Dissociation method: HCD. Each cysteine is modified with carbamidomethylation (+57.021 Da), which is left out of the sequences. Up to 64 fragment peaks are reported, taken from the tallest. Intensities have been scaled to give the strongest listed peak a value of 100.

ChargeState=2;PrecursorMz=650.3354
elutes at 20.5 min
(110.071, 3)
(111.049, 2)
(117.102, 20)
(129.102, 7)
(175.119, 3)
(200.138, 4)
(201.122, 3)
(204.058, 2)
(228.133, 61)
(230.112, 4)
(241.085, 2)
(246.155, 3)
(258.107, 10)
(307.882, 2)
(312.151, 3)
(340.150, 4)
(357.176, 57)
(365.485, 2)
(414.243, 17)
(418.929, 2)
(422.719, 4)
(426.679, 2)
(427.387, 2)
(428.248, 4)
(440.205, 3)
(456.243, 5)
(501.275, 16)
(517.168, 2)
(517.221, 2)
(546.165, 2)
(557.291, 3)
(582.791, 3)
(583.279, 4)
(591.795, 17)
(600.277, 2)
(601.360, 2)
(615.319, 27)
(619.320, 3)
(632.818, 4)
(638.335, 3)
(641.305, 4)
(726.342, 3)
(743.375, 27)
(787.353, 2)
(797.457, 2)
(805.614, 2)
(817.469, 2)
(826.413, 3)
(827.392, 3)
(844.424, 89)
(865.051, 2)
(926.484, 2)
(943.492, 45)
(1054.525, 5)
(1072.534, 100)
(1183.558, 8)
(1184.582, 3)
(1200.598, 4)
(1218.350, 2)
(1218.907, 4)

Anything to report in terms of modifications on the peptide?
The answer is no.

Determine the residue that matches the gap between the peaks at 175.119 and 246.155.
Peak-to-peak difference 71.036; matches alanine (A), residue mass 71.037.

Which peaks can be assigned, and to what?
1072.534 → y10
844.424 → y8
228.133 → b2
357.176 → b3
943.492 → y9
615.319 → y6
743.375 → y7
591.795 → y11-18^2
414.243 → y4
501.275 → y5
258.107 → int(QE)
1183.558 → y11-17
456.243 → b4
340.150 → b3-17
422.719 → y8^2
200.138 → a2
428.248 → a4
230.112 → int(TQ)
1200.598 → y11
557.291 → b5
201.122 → int(VT)
827.392 → y8-17
175.119 → y1
826.413 → y8-18
726.342 → y7-17
246.155 → y2

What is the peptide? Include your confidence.
1. VQEVTQNSPAAR (confidence 99%)

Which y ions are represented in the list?
y1, y2, y4, y5, y6, y7, y8, y9, y10 and y11.

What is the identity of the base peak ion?
Ion y10 is the peak at m/z 1072.534: the last 10 residues (EVTQNSPAAR), charge 1+.

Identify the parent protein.
Neuroblast differentiation-associated protein AHNAK (AHNAK, Q09666), residues 34 to 45.

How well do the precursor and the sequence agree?
With a calculated m/z of 650.3362, the error comes to -1.3 ppm.